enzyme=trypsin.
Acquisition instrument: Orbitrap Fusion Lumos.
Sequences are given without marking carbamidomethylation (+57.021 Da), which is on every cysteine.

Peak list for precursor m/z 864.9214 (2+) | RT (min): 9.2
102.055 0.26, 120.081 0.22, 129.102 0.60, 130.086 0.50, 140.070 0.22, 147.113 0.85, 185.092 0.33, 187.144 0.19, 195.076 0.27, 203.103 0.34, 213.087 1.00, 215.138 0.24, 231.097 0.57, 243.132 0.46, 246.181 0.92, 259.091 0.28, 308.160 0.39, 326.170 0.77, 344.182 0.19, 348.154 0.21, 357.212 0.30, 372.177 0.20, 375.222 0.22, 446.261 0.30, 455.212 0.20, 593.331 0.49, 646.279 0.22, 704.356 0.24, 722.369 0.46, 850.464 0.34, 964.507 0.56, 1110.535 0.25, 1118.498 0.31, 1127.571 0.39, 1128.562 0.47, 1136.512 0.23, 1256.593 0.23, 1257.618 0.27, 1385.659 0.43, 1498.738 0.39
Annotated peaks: y1 147.113, y2 246.181, y3 375.222, y4 446.261, y5 593.331, y6 722.369, y7 850.464, y8 964.507, y9 1127.571, y11 1385.659, y12 1498.738, b2 231.097, b3 344.182, b9 1136.512, y1-H2O 129.102, y1-NH3 130.086, y3-H2O 357.212, y6-H2O 704.356, y9-NH3 1110.535, b2-H2O 213.087, b3-H2O 326.170, b4-H2O 455.212, b9-H2O 1118.498, a1 102.055, a2 203.103, internal TL-CO 187.144, internal TL 215.138, internal LE 243.132, internal EE 259.091, internal EFA 348.154, internal LEE 372.177, imm. F 120.081
Likeliest peptide: ETLEEYNKEFAEVK
Match confidence: 0.99
Could also be: -
Modified residues: none
Bonds covered: 11 of 13